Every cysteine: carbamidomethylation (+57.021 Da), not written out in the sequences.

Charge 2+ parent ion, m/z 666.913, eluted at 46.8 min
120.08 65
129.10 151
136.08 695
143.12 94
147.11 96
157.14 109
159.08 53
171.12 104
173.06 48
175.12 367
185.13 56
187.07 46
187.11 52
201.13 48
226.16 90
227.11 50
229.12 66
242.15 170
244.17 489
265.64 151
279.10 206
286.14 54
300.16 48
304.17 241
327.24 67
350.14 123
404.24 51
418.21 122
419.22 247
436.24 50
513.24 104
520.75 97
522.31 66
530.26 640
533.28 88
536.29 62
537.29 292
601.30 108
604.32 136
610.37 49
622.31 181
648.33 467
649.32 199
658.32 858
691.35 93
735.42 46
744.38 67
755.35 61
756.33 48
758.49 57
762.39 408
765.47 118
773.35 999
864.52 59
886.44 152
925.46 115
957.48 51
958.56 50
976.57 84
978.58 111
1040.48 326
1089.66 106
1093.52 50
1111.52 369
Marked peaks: 147.11 y1+ +K | 244.17 y2+ +P | 765.47 y7+ | 978.58 y9+ +NV | 610.37 y12++ +GAI | 171.12 b2+ +LG | 242.15 b3+ +A | 976.57 b10+ | 1089.66 b11+ +L | 129.10 y1-H2O+ | 226.16 y2-H2O+ | 958.56 b10-H2O+ | 143.12 a2+
Possible peptides: {"LGAINVHASLLPK": 0.90}
PTMs: none | Calculated mass: 1331.7925 Da | Cleavages seen: 8 of 12 | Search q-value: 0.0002 | Neutral mass: 1331.811 Da | Residues the ladder does not order: N5-V6, H7-L10
Further peaks fit a co-eluting peptide: KGFAEASAYDAIDGAPEER [z=3] - 175.12 y1+ | 304.17 y2+ | 530.26 y4+ | 533.28 b5+ | 601.30 y5+ | 604.32 b6+ | 658.32 y6+ | 691.35 b7+ | 762.39 b8+ | 773.35 y7+ | 886.44 y8+ | 925.46 b9+ | 957.48 y9+ | 1040.48 b10+ | 1111.52 b11+

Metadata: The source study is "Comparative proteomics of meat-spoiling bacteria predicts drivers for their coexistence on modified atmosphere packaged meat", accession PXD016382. Recorded for this sample: material: bacterial cells; medium: meat simulation medium; time: exponential growth phase. The digesting enzyme was trypsin. Peptides were fragmented with HCD and the spectra were recorded on Q Exactive HF-X.